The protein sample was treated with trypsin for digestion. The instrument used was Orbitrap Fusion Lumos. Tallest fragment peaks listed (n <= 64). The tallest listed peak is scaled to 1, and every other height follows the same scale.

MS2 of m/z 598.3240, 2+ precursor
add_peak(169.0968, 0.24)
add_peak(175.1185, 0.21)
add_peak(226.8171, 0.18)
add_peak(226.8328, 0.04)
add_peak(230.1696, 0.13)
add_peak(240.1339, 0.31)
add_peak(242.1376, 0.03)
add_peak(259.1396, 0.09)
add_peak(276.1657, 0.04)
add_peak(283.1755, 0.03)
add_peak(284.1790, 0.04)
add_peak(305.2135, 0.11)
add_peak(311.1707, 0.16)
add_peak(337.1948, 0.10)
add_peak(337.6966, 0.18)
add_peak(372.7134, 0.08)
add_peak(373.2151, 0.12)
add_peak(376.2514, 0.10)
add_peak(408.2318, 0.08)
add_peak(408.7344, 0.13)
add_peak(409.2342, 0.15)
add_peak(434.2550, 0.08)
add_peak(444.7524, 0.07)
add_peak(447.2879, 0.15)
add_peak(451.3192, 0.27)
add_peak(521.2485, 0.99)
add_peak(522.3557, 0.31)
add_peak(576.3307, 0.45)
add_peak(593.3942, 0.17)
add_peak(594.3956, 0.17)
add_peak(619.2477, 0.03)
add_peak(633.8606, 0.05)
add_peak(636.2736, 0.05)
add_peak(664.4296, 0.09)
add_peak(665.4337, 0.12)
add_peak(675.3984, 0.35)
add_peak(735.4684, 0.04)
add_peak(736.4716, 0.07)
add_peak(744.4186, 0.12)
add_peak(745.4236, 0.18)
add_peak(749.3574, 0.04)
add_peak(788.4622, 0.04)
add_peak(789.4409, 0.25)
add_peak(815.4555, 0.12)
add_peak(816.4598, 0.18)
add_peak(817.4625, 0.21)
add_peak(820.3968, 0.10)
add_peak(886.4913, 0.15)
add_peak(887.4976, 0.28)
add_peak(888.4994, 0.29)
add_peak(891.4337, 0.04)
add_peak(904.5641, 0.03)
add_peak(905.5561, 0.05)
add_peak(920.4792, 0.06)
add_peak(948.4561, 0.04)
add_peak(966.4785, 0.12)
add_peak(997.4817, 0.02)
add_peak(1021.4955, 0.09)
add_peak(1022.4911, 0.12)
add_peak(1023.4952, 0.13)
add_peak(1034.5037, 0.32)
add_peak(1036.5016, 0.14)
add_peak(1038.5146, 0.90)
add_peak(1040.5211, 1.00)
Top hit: [TMTpro]-AALDNMTR, confident, 99%
Mods: a TMTpro tag on the N-terminus | Error: -1.4 ppm | Intensity explained: 23% | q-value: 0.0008 | Measured neutral mass: 1194.633 Da | Order taken from the database: none
Annotation: {"175.1185": "y1", "259.1396": "y2-NH3", "276.1657": "y2", "305.2135": "intact tag", "376.2514": "b1", "447.2879": "b2", "521.2485": "y4", "619.2477": "y5-NH3", "636.2736": "y5", "675.3984": "b4", "749.3574": "y6", "789.4409": "b5", "820.3968": "y7", "920.4792": "b6"}